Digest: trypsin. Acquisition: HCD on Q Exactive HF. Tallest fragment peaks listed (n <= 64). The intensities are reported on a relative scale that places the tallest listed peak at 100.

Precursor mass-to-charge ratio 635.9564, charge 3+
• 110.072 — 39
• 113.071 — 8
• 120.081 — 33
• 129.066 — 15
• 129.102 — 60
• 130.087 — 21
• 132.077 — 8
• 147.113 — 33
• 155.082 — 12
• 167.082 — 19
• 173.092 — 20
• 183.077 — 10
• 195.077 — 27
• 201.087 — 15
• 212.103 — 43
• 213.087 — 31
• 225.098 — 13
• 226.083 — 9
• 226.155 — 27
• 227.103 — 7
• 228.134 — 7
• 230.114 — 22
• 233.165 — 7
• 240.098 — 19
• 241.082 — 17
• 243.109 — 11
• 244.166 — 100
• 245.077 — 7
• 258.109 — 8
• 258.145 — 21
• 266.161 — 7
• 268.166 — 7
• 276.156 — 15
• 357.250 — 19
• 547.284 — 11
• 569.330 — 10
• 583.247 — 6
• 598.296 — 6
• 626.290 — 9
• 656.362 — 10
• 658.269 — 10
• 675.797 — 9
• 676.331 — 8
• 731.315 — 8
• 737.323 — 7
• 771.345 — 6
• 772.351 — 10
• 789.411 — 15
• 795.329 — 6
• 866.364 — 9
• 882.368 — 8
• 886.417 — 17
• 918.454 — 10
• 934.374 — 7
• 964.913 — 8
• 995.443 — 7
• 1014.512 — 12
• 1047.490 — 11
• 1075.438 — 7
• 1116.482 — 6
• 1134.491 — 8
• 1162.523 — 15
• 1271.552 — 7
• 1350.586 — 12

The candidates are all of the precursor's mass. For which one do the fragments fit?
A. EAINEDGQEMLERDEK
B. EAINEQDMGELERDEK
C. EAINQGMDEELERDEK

EAINQGMDEELERDEK (C). b and y ions matched in the spectrum: 6 for A, 7 for B and 11 for C.

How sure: 0.99
Identified fragments: 147.113 y1, 276.156 y2, 547.284 y4, 676.331 y5, 789.411 y6, 918.454 y7, 1047.490 y8, 1162.523 y9, 1350.586 y11, 675.797 y11++, 201.087 b2, 129.102 y1-H2O, 130.087 y1-NH3, 258.145 y2-H2O, 731.315 y12-NH3++, 183.077 b2-H2O, 173.092 a2